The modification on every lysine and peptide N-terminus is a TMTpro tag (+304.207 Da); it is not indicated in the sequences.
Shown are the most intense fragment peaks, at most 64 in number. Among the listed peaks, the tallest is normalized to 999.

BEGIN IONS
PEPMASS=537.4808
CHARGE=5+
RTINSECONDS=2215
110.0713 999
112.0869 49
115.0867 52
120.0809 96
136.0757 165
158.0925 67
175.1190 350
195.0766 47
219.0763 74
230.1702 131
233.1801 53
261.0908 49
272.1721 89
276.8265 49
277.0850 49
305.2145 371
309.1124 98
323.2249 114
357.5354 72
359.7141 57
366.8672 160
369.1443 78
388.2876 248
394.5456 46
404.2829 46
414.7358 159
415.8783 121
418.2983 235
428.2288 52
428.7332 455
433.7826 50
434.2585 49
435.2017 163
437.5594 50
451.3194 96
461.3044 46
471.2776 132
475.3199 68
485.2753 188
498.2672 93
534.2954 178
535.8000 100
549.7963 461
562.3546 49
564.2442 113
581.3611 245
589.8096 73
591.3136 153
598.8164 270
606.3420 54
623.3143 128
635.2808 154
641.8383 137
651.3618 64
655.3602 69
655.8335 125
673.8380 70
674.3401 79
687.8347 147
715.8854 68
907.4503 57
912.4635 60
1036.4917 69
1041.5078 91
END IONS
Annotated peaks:
175.1190: y1
435.2017: y3
564.2442: y4
635.2808: y5
534.2954: y6++
598.8164: y7++
655.3602: y8++
434.2585: b1
428.7332: b4++
485.2753: b5++
549.7963: b6++
366.8672: b6+++
623.3143: b7++
415.8783: b7+++
687.8347: b8++
158.0925: y1-NH3
589.8096: y7-H2O++
261.0908: int(EM)
277.0850: int(EM(+15.99))
562.3546: int(EK)
110.0713: immonium H
112.0869: immonium R-NH3
305.2145: whole tag
Proposed sequence: EREHLEM(+15.99)ELEKAEMER [0.99]
PTMs: oxidation on M7 | Molecular formula: C100[13C]14H189N27[15N]4O38S2 | Monoisotopic mass: 2682.3602 Da | Backbone bonds with an ion: 12 of 15 | From protein: Kinectin (KTN1, Q86UP2) | Protein positions: 1205-1220 | Organism: Homo sapiens | Measured neutral mass: 2682.368 Da

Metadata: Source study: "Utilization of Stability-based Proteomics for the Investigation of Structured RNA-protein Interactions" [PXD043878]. The specimen is from Homo sapiens. The sample: strain: LNCaP; material: nuclear lysate. For digestion, trypsin was used. Tandem mass spectra were obtained on Orbitrap Exploris 480 by means of HCD fragmentation.